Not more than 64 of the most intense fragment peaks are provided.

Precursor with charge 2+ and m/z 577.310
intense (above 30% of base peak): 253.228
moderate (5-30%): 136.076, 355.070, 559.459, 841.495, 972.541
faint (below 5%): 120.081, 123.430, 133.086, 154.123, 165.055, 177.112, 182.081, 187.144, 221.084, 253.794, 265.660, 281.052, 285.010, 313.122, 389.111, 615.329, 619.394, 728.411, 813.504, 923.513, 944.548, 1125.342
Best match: VMIRDILMY - secure
Molecular formula: C52H88N12O13S2 | Explained intensity: 26% | Bonds covered: 5 of 8 | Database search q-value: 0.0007 | Precursor neutral mass: 1152.605 Da
Ions assigned: 841.495 = b7, 972.541 = b8, 136.076 = Y immonium, 182.081 = y1, 944.548 = a8, 728.411 = b6, 813.504 = a7, 313.122 = y2, 923.513 = y7, 615.329 = b5

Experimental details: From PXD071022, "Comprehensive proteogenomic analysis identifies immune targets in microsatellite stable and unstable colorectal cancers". The material is from Homo sapiens. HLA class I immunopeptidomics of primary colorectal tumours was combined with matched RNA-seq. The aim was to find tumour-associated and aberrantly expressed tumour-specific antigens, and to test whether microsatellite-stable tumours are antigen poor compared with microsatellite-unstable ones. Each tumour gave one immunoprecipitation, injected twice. Undigested sample; no protease applied. The peptides were measured on Orbitrap Ascend.